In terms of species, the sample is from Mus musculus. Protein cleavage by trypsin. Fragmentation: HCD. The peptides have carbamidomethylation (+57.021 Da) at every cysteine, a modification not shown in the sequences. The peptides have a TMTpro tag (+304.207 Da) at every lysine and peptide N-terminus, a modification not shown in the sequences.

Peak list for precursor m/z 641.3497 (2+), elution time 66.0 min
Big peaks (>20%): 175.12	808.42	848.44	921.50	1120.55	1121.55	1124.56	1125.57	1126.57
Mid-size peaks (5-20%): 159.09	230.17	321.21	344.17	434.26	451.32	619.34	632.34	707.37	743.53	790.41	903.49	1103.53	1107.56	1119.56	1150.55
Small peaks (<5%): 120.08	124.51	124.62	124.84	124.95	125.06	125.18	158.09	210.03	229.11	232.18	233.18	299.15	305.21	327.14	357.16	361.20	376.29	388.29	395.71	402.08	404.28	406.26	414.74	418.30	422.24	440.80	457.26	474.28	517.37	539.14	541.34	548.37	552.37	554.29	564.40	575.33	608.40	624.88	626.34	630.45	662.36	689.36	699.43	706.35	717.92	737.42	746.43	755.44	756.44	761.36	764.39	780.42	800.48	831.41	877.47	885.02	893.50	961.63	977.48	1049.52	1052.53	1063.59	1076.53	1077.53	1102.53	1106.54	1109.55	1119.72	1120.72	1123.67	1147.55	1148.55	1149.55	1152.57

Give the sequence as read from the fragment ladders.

Precursor m/z = 641.3497, charge = 2+, neutral mass = 1280.685 Da.

The y series goes from the C-terminus, and its starting value is water plus a proton (19.018):
y1 175.12: +156.10 = R
y2 361.20: +186.08 = W
y3 474.28: +113.08 = L/I
y4 575.33: +101.05 = T
y5 662.36: +87.03 = S
y6 848.44: +186.08 = W
Delta (MH+ - last y): 433.25 = E with the terminal +304.21

b ions: N-terminus first, starting mass one proton (1.007):
b1 434.26: +433.25 = E with the terminal +304.21
b3 707.37: +273.11 = a mass that would fit C(+57.02) + L/I, or S + W
b4 808.42: +101.05 = T
b5 921.50: +113.08 = L/I
From the final b ion to the full peptide (MH+, water subtracted): 342.18 = a mass that would fit R + W

The sequence assigned to this spectrum is EWSTIWR, and its computed mass is 1280.684 Da. The mass differences alone cannot distinguish L from I.

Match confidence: very high, 99%
Peak identities:
- y1-NH3, 158.09
- imm W, 159.09
- y1, 175.12
- whole tag, 305.21
- y2-NH3, 344.17
- y2, 361.20
- a1, 406.26
- b1, 434.26
- y3-NH3, 457.26
- y3, 474.28
- y4, 575.33
- p-H2O²⁺, 632.34
- y5, 662.36
- b3-H2O, 689.36
- b3, 707.37
- a4, 780.42
- b4-H2O, 790.41
- b4, 808.42
- y6-NH3, 831.41
- y6, 848.44
- a5, 893.50
- b5-H2O, 903.49
- b5, 921.50